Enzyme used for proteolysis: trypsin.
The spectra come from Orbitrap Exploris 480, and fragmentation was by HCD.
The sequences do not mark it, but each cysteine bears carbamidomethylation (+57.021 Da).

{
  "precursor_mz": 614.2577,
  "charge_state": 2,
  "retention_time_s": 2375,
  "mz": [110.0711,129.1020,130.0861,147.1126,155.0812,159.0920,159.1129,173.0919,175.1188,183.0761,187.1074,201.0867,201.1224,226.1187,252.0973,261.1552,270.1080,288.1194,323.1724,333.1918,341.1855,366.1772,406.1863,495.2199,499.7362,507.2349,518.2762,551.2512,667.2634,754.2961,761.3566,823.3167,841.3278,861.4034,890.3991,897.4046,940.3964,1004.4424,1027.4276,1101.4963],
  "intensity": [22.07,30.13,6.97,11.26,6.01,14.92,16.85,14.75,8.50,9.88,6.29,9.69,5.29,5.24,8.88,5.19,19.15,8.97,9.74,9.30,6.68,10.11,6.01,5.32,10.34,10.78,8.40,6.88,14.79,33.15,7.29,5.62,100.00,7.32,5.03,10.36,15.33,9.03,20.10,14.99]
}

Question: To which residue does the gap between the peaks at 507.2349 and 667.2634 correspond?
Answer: They sit 160.0285 apart, and that matches cysteine (C) with carbamidomethylation (residue mass 160.0306).

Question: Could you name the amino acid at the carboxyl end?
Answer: That is arginine (R).

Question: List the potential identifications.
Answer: EASVSSCTACR
Certainty: 99%

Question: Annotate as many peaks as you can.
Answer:
159.1129 SV-CO internal
173.0919 a2
175.1188 y1
183.0761 b2-H2O
187.1074 SV internal
201.0867 b2
270.1080 b3-H2O
288.1194 b3
406.1863 y3
507.2349 y4
667.2634 y5
754.2961 y6
823.3167 y7-H2O
841.3278 y7
940.3964 y8
1027.4276 y9

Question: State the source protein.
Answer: Rho GTPase-activating protein 22 (Arhgap22, Q8BL80), residues 527 to 537.

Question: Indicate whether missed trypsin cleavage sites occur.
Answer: None.